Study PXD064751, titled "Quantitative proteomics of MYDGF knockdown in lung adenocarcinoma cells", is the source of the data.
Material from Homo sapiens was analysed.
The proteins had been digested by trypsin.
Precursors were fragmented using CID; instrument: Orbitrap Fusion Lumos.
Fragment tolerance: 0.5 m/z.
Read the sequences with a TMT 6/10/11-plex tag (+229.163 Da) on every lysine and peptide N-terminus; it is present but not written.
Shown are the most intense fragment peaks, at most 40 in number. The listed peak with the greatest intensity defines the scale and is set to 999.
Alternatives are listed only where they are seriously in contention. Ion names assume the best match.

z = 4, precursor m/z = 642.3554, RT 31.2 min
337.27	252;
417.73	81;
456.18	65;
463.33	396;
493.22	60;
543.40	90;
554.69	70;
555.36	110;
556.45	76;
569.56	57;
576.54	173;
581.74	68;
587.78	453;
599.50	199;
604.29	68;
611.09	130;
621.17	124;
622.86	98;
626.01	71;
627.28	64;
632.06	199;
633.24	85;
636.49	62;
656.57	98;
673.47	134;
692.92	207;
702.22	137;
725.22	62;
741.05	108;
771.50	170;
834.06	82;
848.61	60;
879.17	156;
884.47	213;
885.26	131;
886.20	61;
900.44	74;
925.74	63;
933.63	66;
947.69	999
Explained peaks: 463.33 is y2; 576.54 is y3; 673.47 is y4; 337.27 is y4++; 569.56 is y9++; 626.01 is y10++; 417.73 is y10+++; 741.05 is y12++; 834.06 is y14++; 599.50 is y15+++; 543.40 is b3; 656.57 is b4; 771.50 is b5; 900.44 is b6; 879.17 is b15++; 947.69 is b16++; 702.22 is b18+++
Best match: SLIIDEGEDDLGRGGHPLSK, firm
Modified residues: only the fixed ones
Formula: C105[13C]8H186N28[15N]2O37
Mass error: +4.7 ppm
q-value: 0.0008
Species: Homo sapiens